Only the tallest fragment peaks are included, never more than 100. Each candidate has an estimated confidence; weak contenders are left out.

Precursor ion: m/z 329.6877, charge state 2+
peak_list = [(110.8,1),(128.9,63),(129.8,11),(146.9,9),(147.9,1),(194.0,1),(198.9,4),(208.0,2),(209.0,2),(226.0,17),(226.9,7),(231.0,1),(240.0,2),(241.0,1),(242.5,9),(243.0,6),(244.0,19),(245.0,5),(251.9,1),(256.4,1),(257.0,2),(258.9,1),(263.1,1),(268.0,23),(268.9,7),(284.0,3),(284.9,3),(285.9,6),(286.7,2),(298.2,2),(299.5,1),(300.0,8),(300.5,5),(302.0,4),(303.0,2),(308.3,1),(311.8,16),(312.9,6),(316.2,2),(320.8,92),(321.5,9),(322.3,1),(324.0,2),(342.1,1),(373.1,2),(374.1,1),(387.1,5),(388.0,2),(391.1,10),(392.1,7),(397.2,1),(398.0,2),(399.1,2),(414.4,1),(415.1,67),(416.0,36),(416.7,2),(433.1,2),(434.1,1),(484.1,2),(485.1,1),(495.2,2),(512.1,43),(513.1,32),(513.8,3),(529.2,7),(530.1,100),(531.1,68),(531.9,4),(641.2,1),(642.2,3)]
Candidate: KPGSGGR, 55% / KPSGGGR, 5% / none of these, 40%
More than one sequence is compatible with the scan.
Neutral mass: 657.361 Da
Ions assigned, taking the likeliest candidate: {"b2-NH3+": 209.0, "b2+": 226.0, "parent-H2O++": 320.8, "parent-NH3++": 321.5, "y5+": 433.1, "b6+": 484.1, "y6+": 530.1}

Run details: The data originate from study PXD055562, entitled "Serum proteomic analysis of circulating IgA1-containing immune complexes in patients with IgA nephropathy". The sample under study is from Homo sapiens. Experimental condition: material: blood serum; extract: polymeric IgA1 fraction. Digestion protease: trypsin. Instrument for these spectra: LTQ Orbitrap Velos. Low-resolution MS/MS; allow 0.5 m/z on fragment masses.